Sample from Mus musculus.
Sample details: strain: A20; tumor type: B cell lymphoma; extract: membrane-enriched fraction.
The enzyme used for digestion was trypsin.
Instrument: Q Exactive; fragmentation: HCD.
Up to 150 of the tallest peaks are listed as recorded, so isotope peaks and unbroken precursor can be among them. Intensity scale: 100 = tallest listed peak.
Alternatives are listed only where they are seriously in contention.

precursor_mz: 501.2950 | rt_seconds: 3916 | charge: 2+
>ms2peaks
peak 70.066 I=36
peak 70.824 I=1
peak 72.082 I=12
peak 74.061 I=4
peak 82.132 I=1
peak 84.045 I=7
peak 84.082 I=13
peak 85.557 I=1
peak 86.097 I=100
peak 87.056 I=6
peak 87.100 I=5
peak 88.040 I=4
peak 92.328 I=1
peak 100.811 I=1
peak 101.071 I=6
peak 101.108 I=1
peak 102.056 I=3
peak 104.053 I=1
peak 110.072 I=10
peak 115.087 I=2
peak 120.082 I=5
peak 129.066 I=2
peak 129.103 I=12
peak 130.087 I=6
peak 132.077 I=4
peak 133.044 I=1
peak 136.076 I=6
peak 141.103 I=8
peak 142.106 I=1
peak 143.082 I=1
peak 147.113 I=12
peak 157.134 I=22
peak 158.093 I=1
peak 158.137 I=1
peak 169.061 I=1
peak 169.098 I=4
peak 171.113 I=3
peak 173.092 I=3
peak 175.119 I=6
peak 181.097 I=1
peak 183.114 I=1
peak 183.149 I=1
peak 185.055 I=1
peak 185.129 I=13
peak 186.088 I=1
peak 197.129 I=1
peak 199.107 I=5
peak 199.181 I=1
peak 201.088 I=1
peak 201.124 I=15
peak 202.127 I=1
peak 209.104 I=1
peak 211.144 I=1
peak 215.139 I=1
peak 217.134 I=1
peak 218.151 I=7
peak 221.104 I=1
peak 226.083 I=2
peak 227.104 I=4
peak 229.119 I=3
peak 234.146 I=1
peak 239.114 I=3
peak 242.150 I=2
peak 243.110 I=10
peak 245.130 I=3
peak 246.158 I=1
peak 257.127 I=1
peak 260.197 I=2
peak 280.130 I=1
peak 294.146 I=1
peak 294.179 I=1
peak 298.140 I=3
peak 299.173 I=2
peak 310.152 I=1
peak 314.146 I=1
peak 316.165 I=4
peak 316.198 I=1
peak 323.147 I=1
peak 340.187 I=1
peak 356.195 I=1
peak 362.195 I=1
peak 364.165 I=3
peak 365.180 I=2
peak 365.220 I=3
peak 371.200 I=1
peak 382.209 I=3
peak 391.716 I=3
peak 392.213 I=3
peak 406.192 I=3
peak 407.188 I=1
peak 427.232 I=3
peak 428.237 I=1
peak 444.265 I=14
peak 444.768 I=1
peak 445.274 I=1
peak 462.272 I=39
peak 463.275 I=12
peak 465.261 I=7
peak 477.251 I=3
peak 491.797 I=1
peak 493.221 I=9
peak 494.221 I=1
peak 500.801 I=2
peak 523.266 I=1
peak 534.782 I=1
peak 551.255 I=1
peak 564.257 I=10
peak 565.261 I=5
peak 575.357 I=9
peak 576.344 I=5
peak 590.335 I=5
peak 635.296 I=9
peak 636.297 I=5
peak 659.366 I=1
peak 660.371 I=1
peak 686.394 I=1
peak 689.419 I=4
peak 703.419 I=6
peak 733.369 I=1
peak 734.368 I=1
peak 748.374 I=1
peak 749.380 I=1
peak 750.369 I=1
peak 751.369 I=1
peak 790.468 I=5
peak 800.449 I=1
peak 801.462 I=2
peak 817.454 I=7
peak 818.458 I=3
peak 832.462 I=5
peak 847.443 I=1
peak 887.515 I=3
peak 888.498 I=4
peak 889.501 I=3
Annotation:
y1 +K	147.113
y2 +A	218.151
y3 +F	365.220
y4 +P	462.272
y5 +I	575.357
y6 +Q	703.419
y7 +N	817.454
y8 +A	888.498
b2 +LA	185.129
b3 +N	299.173
b4 +Q	427.232
y1-H2O	129.103
y1-NH3	130.087
y2-NH3	201.124
y4-H2O	444.265
y6-NH3	686.394
a2	157.134
internal AN-CO	158.093
internal IP-CO	183.149
internal AN	186.088
internal IP	211.144
internal PF-CO	217.134
internal QI	242.150
internal NQ	243.110
internal PF	245.130
internal ANQ	314.146
internal PFA	316.165
internal NQI	356.195
immonium P	70.066
immonium Q-NH3	84.045
immonium K-NH3	84.082
immonium L/I	86.097
immonium N	87.056
immonium Q	101.071
immonium K	101.108
immonium F	120.082
immonium L/I+i	87.100
a2+i	158.137
y2-NH3+i	202.127
b4+i	428.237
y4+i	463.275
y7+i	818.458
y8+i	889.501
Likeliest peptide: LANQIPFAK
Reliability: near certain, 99%
Mods: none | Calculated mass: 1000.5706 Da | Mass error: +4.9 ppm | Backbone bonds with an ion: 8 of 8 | Source protein: Armadillo repeat-containing protein 10 (Armc10, Q9D0L7) | Species: Mus musculus | Neutral mass: 1000.575 Da
Probably mixed in: DLNAHTVLAASC[+57.0215]AR (3+, m/z 500.26): y1 175.119, b2 229.119, y2 246.158, y4 493.221, b5 551.255, y5 564.257, y6 635.296, y8 847.443